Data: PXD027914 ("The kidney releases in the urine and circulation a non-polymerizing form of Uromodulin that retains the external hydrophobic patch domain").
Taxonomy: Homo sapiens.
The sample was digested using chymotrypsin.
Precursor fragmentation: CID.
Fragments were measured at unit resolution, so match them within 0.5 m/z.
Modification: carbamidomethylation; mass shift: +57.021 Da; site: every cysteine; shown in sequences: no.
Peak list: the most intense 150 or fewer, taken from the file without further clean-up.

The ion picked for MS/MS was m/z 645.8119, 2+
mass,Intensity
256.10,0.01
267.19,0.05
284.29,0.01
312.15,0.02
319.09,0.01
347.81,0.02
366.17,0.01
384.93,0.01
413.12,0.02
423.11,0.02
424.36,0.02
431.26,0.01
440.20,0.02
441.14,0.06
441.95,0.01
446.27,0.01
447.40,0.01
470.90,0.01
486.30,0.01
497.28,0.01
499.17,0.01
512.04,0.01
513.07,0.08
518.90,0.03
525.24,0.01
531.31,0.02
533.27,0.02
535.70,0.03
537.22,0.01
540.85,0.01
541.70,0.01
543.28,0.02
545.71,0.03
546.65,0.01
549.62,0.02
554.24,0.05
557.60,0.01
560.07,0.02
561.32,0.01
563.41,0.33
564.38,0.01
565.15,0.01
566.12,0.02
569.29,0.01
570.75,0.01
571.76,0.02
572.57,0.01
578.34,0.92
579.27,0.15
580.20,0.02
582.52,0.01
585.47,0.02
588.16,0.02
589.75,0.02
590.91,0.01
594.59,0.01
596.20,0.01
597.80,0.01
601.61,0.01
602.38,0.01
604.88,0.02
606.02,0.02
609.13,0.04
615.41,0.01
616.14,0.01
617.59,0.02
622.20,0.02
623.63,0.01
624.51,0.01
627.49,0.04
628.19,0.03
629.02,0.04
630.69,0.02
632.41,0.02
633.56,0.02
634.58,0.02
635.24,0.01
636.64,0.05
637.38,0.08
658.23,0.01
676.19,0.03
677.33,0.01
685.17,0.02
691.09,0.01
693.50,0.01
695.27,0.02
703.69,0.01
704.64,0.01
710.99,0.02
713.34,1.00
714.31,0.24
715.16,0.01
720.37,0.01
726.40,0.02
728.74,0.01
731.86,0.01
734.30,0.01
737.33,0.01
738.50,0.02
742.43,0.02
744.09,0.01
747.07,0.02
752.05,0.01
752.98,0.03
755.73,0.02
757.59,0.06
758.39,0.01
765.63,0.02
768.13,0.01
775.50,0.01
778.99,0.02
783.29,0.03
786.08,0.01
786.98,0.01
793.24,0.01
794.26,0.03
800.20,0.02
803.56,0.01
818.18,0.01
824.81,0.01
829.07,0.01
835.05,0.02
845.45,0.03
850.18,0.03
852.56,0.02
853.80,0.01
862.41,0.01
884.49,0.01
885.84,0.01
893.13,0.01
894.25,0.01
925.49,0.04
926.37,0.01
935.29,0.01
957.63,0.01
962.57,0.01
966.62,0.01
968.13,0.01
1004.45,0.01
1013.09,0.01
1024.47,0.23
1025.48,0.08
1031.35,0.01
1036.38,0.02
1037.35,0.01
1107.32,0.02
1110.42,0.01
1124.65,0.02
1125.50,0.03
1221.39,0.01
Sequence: RCEGPIPDVTF - very strong
Intensity explained: 57% | Residues whose order the peaks leave open: R1-E3, G4-I6, P7-D8
Assigned peaks: 267.19 y2, 578.34 y5, 845.45 y8, 713.34 b6, 925.49 b8, 1024.47 b9, 1125.50 b10, 563.41 b10++, 579.27 y5 isotope, 714.31 b6 isotope, 926.37 b8 isotope, 1025.48 b9 isotope